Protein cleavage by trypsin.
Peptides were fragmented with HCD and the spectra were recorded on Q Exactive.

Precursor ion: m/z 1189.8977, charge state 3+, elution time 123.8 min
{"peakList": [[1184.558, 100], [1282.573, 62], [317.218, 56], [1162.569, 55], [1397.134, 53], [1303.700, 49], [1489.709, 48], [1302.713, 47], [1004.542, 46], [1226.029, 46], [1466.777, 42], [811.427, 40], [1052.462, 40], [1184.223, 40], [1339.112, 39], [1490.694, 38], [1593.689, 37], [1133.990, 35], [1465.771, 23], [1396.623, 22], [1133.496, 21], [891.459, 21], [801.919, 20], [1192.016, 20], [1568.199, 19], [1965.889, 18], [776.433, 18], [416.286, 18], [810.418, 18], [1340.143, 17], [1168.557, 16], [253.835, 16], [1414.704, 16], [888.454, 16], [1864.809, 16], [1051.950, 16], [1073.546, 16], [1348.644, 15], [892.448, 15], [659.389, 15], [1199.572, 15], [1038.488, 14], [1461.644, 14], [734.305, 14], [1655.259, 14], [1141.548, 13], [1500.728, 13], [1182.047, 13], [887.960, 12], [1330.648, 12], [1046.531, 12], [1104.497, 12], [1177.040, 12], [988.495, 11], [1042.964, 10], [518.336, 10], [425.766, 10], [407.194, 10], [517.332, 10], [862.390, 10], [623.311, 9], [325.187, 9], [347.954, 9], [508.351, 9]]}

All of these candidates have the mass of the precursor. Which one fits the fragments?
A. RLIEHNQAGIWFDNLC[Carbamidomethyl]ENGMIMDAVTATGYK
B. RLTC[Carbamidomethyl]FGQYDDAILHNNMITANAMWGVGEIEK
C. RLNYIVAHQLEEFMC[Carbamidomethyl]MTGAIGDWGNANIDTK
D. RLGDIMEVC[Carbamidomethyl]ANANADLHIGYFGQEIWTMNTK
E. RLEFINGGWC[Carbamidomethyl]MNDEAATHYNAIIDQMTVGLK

Candidate E: RLEFINGGWC[Carbamidomethyl]MNDEAATHYNAIIDQMTVGLK.

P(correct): 0.99
Peak identities: 317.218 y3 +GLK, 416.286 y4 +V, 517.332 y5 +T, 776.433 y7 +QM, 891.459 y8 +D, 1004.542 y9 +I, 1302.713 y12 +NAI, 1465.771 y13 +Y, 801.919 y14 2+ +H, 887.960 y16 2+ +AT, 659.389 b5, 1073.546 b9, 1593.689 b13, 1864.809 b16 +EAA, 1051.950 b18 2+ +TH, 1133.496 b19 2+ +Y, 1226.029 b21 2+ +NA, 1282.573 b22 2+ +I, 1339.112 b23 2+ +I, 1396.623 b24 2+ +D, 1461.644 b12-NH3, 1042.964 b18-H2O 2+, 1568.199 b27-NH3 2+, 1184.223 parent-NH3 3+, 888.454 y16 2+ isotope, 1133.990 b19 2+ isotope, 1184.558 parent-NH3 3+ isotope, 1397.134 b24 2+ isotope